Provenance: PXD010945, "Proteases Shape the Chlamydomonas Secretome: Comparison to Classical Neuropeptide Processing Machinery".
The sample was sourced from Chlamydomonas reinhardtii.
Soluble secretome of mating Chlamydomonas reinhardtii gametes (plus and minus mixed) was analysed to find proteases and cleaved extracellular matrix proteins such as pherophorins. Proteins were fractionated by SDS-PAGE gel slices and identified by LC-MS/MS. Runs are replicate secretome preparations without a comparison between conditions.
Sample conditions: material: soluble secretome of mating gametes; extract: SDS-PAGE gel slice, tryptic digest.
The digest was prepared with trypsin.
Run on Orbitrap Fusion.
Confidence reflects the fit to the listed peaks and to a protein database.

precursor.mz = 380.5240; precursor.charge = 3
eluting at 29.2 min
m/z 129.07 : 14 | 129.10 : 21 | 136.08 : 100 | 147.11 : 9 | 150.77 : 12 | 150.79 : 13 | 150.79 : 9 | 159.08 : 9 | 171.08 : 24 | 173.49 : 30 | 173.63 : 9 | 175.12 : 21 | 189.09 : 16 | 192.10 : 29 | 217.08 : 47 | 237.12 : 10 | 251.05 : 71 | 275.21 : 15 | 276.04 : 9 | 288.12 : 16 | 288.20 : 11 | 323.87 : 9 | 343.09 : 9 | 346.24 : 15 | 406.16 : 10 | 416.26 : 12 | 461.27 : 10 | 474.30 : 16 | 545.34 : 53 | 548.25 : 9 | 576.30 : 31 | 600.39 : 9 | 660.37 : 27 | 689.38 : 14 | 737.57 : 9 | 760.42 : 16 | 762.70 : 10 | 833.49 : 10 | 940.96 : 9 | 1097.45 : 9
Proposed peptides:
- YTDALDDAKK: firm
Precursor error: -0.4 ppm | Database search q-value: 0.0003 | Protein's organism: Chlamydomonas reinhardtii | Precursor neutral mass: 1138.550 Da | Stretches of unproven order: Y1-D3
Peak identities:
mz,ion
129.10,y1-H2O
136.08,Y immonium
147.11,y1
173.63,y3 2+
237.12,a2
275.21,y2
288.12,internal TDA
346.24,y3
461.27,y4
576.30,y5
689.38,y6
760.42,y7